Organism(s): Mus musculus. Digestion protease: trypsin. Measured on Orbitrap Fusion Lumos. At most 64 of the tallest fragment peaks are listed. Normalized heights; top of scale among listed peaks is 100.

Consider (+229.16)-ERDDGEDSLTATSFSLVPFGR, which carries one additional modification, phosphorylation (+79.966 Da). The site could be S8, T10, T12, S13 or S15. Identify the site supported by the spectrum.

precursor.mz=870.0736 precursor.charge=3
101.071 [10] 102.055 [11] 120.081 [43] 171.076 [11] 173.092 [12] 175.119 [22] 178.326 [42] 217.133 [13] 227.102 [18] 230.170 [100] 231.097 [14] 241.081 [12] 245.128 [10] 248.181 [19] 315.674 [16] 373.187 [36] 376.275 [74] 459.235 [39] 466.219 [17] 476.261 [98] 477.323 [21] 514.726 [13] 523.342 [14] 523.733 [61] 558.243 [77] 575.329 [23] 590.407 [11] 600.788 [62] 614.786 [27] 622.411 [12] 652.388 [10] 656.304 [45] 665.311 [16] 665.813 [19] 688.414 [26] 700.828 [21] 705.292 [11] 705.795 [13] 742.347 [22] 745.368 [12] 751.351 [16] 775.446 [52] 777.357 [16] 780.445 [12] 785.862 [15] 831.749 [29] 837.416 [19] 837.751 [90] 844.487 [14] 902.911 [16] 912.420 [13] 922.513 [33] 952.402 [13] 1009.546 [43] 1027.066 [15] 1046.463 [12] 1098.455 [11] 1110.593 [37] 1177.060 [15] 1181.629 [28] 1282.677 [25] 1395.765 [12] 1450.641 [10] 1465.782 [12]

The answer is S8, corresponding to (+229.16)-ERDDGEDS(+79.97)LTATSFSLVPFGR. The observation of y12+ at 1282.677 and y13+ at 1395.765 is consistent with S8 and inconsistent with T10. S8 fits y10+ at 1110.593, y11+ at 1181.629 and y12+ at 1282.677; the alternative, T12, fails to. The signal assigned to y9+ at 1009.546, y10+ at 1110.593 and y11+ at 1181.629 is compatible with S8 and not with S13.

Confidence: 99%
Identified fragments: 175.12 (y1+), 476.26 (y4+), 575.33 (y5+), 688.41 (y6+), 775.45 (y7+), 922.51 (y8+), 1009.55 (y9+), 1110.59 (y10+), 1181.63 (y11+), 1282.68 (y12+), 1395.77 (y13+), 315.67 (b3++), 745.37 (b4+), 373.19 (b4++), 466.22 (b6++), 1046.46 (b7+), 523.73 (b7++), 459.24 (y4-NH3+), 514.73 (b7-H2O++), 558.24 (b8-H3PO4++), 614.79 (b9-H3PO4++), 665.31 (b10-H3PO4++), 705.29 (b10-H2O++), 700.83 (b11-H3PO4++), 751.35 (b12-H3PO4++), 837.42 (p-H3PO4+++), 173.09 (int(TA)), 217.13 (int(PF-CO)), 245.13 (int(PF)), 102.06 (immonium E), 120.08 (immonium F), 230.17 (cleaved tag), 665.81 (b10-H3PO4++ 13C), 705.80 (b10-H2O++ 13C)